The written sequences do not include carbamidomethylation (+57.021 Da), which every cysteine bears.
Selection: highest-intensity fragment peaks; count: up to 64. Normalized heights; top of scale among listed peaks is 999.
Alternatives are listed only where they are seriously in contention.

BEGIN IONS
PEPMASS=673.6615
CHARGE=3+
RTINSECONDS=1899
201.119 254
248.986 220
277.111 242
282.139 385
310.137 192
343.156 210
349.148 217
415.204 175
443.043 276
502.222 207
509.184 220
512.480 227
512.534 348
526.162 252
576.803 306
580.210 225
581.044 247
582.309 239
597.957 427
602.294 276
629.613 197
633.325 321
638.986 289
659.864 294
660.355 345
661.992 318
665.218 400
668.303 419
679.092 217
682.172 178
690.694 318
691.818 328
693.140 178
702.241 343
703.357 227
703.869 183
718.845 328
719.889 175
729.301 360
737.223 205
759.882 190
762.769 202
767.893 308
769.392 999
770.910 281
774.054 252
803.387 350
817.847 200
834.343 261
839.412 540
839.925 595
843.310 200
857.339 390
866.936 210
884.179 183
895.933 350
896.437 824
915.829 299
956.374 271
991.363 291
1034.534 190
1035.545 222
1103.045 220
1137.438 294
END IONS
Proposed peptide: DLNAAESGVQHKPSAPQGGR, strong
Molecular formula: C83H135N29O30
Theoretical neutral mass: 2017.9930 Da
Explained intensity: 16%
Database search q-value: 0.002
Cleavage: one end was not made by the enzyme
Peak annotations: y8 = 769.392; y16^2 = 803.387; y18^2 = 895.933; y15^2 = 767.893; a2 = 201.119; y14^2 = 703.357; y10 isotope = 1035.545; b3 = 343.156; y10 = 1034.534

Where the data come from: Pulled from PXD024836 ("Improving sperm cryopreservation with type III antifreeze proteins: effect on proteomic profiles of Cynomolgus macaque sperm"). The protease here was trypsin. For these measurements the instrument was timsTOF Pro.